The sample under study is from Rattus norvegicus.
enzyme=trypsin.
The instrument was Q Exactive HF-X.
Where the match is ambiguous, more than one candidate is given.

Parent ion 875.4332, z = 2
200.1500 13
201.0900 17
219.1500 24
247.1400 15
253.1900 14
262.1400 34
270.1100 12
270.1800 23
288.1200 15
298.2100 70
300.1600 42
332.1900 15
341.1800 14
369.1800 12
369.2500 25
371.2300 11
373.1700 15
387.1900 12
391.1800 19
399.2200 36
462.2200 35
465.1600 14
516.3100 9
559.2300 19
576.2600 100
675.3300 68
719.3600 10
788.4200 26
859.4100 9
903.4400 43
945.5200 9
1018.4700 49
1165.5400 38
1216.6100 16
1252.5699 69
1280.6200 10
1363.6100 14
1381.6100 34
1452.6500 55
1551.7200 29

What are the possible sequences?
VVVAESFDDIVNAEDK
Est. probability: 99%

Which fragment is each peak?
576.2600 → y5
298.2100 → b3
1252.5699 → y11
675.3300 → y6
1452.6500 → y13
1018.4700 → y9
903.4400 → y8
1165.5400 → y10
462.2200 → y4
1381.6100 → y12
262.1400 → y2
1551.7200 → y14
788.4200 → y7
369.2500 → b4
270.1800 → int VVA
559.2300 → y5-NH3
391.1800 → y3
288.1200 → int AES
373.1700 → y3-H2O
465.1600 → int SFDD
1363.6100 → y12-H2O
270.1100 → int AES-H2O
387.1900 → int VAES

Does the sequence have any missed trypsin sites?
No, none.